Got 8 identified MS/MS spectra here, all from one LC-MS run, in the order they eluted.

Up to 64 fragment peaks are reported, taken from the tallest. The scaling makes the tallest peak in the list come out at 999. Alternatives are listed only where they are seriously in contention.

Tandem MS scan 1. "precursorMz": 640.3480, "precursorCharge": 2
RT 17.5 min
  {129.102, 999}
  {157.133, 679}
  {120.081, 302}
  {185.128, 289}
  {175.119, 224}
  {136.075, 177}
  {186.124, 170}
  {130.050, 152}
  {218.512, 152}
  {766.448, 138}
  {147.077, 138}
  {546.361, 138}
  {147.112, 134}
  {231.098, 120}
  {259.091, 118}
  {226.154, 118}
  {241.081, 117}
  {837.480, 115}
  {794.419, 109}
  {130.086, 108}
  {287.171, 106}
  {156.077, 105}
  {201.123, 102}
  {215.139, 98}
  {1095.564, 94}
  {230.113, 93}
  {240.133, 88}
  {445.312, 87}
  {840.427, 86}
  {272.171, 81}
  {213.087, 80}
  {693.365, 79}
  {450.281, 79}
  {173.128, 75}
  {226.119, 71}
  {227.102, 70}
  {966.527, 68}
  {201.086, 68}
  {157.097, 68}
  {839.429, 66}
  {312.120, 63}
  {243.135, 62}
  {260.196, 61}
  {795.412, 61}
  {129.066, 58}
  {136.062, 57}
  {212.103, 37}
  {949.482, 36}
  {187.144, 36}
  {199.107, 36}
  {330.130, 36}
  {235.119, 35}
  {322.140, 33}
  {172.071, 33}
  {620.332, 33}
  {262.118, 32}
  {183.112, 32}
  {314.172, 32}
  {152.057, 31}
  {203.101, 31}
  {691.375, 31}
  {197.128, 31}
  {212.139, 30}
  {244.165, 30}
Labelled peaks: 129.102 y1-H2O, 130.086 y1-NH3, 136.075 Y immonium, 147.112 y1, 157.133 a2, 185.128 b2, 260.196 y2, 287.171 internal TGK, 312.120 internal EEA-H2O, 314.172 b3, 322.140 internal GYT, 330.130 internal EEA, 445.312 y4, 546.361 y5, 766.448 y7, 837.480 y8, 966.527 y9, 1095.564 y10
Call: AIEEAGYTGKIK, 99%
Molecular formula: C57H94N14O19
Calculated monoisotopic mass: 1278.6820 Da

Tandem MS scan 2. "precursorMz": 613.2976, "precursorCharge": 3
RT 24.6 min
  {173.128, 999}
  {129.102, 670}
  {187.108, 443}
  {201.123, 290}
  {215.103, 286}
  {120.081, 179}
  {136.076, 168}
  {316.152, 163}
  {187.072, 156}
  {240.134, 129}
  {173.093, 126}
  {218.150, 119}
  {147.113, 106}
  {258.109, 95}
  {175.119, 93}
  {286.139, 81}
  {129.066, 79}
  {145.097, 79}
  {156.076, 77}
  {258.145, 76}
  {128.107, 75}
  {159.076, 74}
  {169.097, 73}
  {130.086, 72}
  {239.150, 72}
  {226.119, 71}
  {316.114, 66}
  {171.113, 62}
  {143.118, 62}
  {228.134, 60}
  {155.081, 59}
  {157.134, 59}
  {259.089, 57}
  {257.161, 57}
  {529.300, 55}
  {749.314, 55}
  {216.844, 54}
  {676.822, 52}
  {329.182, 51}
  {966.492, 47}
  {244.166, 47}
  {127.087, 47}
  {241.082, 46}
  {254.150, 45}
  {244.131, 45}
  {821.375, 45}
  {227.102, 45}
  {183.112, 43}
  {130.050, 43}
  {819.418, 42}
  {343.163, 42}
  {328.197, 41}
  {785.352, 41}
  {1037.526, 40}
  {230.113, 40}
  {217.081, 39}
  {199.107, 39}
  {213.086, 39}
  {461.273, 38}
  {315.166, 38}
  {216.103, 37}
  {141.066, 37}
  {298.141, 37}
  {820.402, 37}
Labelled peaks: 120.081 F immonium, 129.102 y1-H2O, 130.086 y1-NH3, 145.097 a2, 147.113 y1, 155.081 b2-H2O, 173.093 b2, 244.166 a3, 254.150 b3-H2O, 257.161 y2-H2O, 258.145 y2-NH3, 461.273 y4, 676.822 y12^2, 819.418 y7, 966.492 y8
Call: ATVDVAGEEFDDKSVQK, 90%
Molecular formula: C78H124N20O31
Calculated monoisotopic mass: 1836.8741 Da

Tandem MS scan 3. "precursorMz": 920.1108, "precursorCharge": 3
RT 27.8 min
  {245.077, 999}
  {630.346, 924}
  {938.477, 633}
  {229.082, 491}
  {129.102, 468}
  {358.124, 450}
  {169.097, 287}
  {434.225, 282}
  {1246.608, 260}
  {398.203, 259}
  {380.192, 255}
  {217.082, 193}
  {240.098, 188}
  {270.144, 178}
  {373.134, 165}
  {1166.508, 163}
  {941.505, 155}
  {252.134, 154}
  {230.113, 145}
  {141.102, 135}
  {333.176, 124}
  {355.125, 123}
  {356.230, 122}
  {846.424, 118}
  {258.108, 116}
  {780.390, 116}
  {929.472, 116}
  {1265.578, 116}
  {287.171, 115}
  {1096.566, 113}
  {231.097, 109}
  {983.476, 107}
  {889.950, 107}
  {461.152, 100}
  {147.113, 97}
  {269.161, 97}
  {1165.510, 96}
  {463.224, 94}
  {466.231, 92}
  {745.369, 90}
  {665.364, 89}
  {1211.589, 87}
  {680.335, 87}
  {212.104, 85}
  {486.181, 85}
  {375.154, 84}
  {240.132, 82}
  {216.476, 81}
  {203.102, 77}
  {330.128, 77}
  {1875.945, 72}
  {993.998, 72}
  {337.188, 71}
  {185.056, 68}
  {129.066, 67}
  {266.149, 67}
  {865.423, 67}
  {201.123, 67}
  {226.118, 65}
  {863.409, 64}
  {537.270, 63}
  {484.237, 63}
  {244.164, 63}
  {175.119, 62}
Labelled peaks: 129.102 y1-H2O, 147.113 y1, 229.082 b2, 240.132 internal PAA, 252.134 internal PAT-H2O, 266.149 internal PPA, 270.144 internal PAT, 330.128 a3, 333.176 y3, 337.188 internal PPAA, 355.125 internal DEQ-H2O, 358.124 b3, 373.134 internal DEQ, 398.203 internal QPAT, 434.225 y4, 466.231 internal PPAAE, 484.237 internal PVTGE, 486.181 b4, 537.270 internal PPAAEA, 630.346 y6, 745.369 y7, 846.424 y8, 889.950 y17^2, 929.472 y18-H2O^2, 938.477 y18^2, 983.476 y9, 993.998 y19-NH3^2, 1096.566 y10, 1211.589 y11, 1875.945 y18
Call: (ac)-ADEQPATQPPAAEAKDLHTDPVTGEK, 99%
Molecular formula: C117H184N32O45
Calculated monoisotopic mass: 2757.3093 Da

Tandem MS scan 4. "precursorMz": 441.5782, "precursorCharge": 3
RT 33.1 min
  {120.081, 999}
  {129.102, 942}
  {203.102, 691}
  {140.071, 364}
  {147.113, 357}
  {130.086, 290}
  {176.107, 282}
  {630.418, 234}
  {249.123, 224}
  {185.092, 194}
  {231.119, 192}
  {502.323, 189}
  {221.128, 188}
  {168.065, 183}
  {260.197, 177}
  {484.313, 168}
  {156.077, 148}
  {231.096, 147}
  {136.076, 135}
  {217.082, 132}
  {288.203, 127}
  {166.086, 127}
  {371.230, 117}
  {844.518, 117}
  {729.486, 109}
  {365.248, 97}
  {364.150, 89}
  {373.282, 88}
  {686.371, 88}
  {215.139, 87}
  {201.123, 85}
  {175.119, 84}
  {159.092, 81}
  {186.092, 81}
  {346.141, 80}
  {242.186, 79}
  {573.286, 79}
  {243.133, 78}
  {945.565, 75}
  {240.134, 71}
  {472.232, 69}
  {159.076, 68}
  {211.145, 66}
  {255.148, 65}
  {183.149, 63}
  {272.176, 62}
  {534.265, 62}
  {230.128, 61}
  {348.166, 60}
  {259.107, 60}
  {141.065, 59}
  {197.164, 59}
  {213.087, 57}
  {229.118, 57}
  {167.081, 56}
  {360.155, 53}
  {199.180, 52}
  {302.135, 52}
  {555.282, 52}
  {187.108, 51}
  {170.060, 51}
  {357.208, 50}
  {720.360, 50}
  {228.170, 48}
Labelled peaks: 120.081 F immonium, 129.102 y1-H2O, 130.086 y1-NH3, 147.113 y1, 203.102 a2, 213.087 b2-H2O, 215.139 internal EI-CO, 217.082 internal TD, 221.128 internal FT-CO, 228.170 internal VK, 231.096 b2, 242.186 y2-H2O, 243.133 internal EI, 249.123 internal FT, 260.197 y2, 346.141 internal FTD-H2O, 360.155 b3-H2O, 364.150 internal FTD, 365.248 y6^2, 371.230 internal KEI, 373.282 y3, 484.313 y4-H2O, 502.323 y4, 630.418 y5, 729.486 y6, 844.518 y7, 945.565 y8
Call: TEFTDVKEILK, 99%
Molecular formula: C60H99N13O20
Calculated monoisotopic mass: 1321.7129 Da

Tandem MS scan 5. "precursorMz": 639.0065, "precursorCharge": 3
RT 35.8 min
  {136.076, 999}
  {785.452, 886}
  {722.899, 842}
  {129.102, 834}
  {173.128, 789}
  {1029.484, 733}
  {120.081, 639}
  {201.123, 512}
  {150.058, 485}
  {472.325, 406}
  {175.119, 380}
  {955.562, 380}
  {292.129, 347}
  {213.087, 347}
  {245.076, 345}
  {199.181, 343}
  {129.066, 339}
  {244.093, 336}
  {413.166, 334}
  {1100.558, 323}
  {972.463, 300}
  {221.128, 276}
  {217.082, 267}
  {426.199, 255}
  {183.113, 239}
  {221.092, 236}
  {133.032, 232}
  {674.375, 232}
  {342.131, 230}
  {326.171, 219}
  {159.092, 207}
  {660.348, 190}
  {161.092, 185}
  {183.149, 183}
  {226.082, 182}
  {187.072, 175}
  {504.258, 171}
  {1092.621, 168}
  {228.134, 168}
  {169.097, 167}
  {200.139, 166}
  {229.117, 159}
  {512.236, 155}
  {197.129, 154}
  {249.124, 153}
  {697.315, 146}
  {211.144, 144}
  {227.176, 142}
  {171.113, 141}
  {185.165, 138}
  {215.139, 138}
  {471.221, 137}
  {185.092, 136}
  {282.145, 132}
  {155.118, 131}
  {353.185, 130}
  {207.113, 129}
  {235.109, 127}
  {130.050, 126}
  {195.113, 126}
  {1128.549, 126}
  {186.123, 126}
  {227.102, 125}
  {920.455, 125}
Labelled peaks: 175.119 y1, 226.082 b3-H2O, 244.093 b3, 282.145 internal PPS, 353.185 internal PPSA, 471.221 b5, 472.325 y4, 674.375 y13^2, 722.899 y14^2, 785.452 y7, 955.562 y9, 1092.621 y10
Call: GGENLPPSAHGIPTDLLAR, 90%
Molecular formula: C83H135N25O27
Calculated monoisotopic mass: 1913.9959 Da

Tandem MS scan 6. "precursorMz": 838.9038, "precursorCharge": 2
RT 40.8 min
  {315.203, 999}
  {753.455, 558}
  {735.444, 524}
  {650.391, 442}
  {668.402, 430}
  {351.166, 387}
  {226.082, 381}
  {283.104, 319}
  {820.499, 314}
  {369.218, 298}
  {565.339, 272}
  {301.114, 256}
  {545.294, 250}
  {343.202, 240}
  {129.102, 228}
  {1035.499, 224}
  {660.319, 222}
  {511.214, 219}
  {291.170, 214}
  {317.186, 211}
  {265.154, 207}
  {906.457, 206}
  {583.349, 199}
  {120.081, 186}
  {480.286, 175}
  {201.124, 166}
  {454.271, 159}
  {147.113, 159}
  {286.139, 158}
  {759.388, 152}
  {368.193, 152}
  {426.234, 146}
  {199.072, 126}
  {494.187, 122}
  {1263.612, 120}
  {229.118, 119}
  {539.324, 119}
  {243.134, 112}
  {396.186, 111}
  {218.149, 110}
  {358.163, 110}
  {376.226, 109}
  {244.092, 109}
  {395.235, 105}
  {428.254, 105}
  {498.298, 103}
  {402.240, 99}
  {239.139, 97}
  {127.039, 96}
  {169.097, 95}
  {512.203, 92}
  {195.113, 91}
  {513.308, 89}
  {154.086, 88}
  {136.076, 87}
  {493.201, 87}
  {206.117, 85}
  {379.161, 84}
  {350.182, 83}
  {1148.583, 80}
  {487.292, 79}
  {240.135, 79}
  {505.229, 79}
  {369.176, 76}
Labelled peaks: 120.081 F immonium, 129.102 y1-H2O, 147.113 y1, 201.124 y2-NH3, 218.149 y2, 226.082 b2-H2O, 244.092 b2, 283.104 b3-H2O, 286.139 internal GLD, 301.114 b3, 315.203 y3, 358.163 internal DIE, 396.186 b4-H2O, 426.234 y4-H2O, 505.229 internal DIEF, 511.214 b5-H2O, 512.203 b5-NH3, 545.294 y5, 660.319 y6, 759.388 y7, 906.457 y8, 1035.499 y9, 1148.583 y10, 1263.612 y11
Call: ENGLDIEFVDTEPAK, 99%
Molecular formula: C73H113N17O28
Calculated monoisotopic mass: 1675.7941 Da

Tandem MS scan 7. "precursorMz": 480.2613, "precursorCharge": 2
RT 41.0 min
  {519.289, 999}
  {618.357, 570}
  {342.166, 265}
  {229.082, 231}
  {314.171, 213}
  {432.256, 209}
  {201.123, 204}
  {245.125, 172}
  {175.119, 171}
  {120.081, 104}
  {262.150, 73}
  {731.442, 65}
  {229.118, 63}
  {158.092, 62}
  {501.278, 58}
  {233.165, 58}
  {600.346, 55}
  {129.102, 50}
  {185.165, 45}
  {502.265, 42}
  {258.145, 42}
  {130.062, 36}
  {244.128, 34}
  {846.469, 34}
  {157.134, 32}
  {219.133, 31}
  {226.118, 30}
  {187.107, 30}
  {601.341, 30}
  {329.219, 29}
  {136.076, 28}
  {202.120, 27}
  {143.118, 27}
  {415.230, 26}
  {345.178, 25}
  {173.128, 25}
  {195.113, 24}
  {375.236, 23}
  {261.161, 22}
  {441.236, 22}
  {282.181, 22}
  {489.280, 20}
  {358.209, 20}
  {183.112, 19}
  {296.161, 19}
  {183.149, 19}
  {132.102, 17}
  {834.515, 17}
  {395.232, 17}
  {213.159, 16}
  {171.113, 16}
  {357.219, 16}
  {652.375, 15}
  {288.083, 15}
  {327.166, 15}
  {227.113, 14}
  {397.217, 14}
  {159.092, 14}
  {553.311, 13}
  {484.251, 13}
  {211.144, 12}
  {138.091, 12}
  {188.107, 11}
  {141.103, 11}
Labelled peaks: 143.118 internal GI-CO, 158.092 y1-NH3, 171.113 internal GI, 173.128 internal IS-CO, 175.119 y1, 183.112 internal IS-H2O, 185.165 internal LV-CO, 187.107 internal VS, 201.123 internal IS, 213.159 internal LV, 226.118 internal VSG-H2O, 229.082 b2, 229.118 internal DL, 244.128 internal VSG, 245.125 y2-NH3, 258.145 internal SGI, 262.150 y2, 314.171 a3, 342.166 b3, 345.178 internal SGIS, 358.209 y3-NH3, 375.236 y3, 415.230 y4-NH3, 432.256 y4, 441.236 b4, 501.278 y5-H2O, 502.265 y5-NH3, 519.289 y5, 600.346 y6-H2O, 618.357 y6, 731.442 y7, 846.469 y8
Call: (ac)-ADLVSGISR, 99%
Molecular formula: C40H70N12O15
Calculated monoisotopic mass: 958.5084 Da

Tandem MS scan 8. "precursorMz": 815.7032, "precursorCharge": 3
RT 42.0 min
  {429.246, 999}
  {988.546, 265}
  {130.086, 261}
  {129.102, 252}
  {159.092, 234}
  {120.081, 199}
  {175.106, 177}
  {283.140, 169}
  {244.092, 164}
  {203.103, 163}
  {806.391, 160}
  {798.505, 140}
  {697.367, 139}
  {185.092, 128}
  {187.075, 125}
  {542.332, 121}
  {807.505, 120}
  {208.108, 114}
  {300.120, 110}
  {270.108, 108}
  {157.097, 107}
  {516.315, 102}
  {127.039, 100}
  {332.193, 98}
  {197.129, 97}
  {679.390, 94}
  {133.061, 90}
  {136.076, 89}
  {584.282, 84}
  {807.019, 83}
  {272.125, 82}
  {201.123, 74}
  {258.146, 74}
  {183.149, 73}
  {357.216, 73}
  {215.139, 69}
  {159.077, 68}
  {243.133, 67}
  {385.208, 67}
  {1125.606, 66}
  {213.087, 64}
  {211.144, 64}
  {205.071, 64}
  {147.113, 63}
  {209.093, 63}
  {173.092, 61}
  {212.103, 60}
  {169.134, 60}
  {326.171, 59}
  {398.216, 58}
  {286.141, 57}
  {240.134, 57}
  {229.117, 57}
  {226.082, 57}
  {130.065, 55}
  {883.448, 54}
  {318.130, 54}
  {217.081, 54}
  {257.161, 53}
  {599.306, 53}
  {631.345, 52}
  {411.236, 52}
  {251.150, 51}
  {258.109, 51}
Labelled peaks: 120.081 F immonium, 129.102 y1-H2O, 130.086 y1-NH3, 147.113 y1, 159.092 W immonium, 175.106 a2, 185.092 b2-H2O, 203.103 b2, 257.161 y2-H2O, 258.146 y2-NH3, 283.140 internal PGQ, 300.120 b3-H2O, 318.130 b3, 332.193 y3, 398.216 internal FLH, 411.236 y4-H2O, 429.246 y4, 542.332 y5, 679.390 y6, 1125.606 y10
Call: TTDQENNSDEWGEFLHIPGQK, 90%
Molecular formula: C105H153N29O39
Calculated monoisotopic mass: 2444.0880 Da

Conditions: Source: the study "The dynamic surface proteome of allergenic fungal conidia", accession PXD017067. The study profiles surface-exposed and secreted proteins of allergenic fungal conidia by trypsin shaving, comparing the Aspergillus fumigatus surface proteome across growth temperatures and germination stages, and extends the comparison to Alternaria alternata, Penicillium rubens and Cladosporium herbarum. Conditions of this sample: organism: Alternaria alternata; material: resting conidia. The digest was prepared with trypsin. Mass spectrometer: Q Exactive.